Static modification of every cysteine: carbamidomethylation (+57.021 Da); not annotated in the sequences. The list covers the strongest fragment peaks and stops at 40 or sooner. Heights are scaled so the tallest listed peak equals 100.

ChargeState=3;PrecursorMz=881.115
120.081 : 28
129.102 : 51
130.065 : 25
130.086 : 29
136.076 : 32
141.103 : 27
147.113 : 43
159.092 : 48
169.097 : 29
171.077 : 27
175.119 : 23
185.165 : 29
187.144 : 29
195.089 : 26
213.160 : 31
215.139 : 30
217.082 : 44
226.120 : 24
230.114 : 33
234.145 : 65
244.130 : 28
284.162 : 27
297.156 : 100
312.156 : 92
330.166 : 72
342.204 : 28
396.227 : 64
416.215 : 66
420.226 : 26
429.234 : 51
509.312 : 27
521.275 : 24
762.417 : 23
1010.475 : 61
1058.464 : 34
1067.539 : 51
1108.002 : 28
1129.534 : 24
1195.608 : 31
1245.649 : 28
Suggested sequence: PAQVILPLSPNHGTFGNDGLYSESK (0.90)
Molecular formula: C118H181N31O38 | Calculated monoisotopic mass: 2640.3184 Da | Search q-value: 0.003 | Protein match: Fatty acid synthase subunit alpha (FAS1_1, A0ABP0B1I3) | Observed mass: 2640.323 Da | Order not shown by the fragments: P1-A2, P7-E23
What each peak is:
b3: 297.16
y2: 234.15
b4: 396.23
y19 2+: 1010.48
y1-H2O: 129.10
y1: 147.11
Imm-Y: 136.08
y1-NH3: 130.09
b2: 169.10
Imm-F: 120.08
a2: 141.10
b5: 509.31

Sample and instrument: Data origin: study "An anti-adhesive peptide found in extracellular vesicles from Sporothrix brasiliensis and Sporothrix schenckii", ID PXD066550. Sample origin: Sporothrix sp. Proteins were proteolysed with trypsin. The spectra come from Orbitrap Exploris 480, and fragmentation was by HCD.